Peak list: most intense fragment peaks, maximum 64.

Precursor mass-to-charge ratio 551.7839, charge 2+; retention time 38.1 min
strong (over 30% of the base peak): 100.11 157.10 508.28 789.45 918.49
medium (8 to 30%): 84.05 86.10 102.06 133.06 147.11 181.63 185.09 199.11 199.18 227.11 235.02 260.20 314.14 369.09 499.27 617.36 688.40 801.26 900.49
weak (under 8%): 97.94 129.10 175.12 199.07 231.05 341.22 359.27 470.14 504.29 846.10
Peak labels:
- 508.28: y9++
- 789.45: y7+
- 157.10: a2+
- 918.49: y8+
- 185.09: b2+
- 688.40: y6+
- 147.11: y1+
- 227.11: PE internal
- 86.10: imm. L/I
- 499.27: y9-H2O++
- 102.06: imm. E
- 260.20: y2+
- 900.49: y8-H2O+
- 314.14: b3+
- 617.36: y5+
- 199.11: PE-CO internal
- 84.05: imm. E-H2O
- 129.10: y1-H2O+
- 359.27: y3+
Putative peptide: SPETAEEVLK
Confidence: 99%
Modifications: none
Chemical formula: C47H79N11O19
Calculated mass: 1101.5554 Da
Mass error: -1.9 ppm
Matched intensity: 63%
Bond coverage: 8 of 9
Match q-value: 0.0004
Observed mass: 1101.553 Da
Peptide ends: one end was not made by the enzyme

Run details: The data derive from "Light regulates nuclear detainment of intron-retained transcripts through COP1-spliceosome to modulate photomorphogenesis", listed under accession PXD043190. In terms of species, the sample is from Arabidopsis thaliana. The sample: genotype: DCS2 overexpression (YFP tag); treatment: immunoprecipitation bait DCS2 (YFP tag). The digesting enzyme was trypsin. Mass spectrometer Orbitrap Fusion, fragmentation HCD.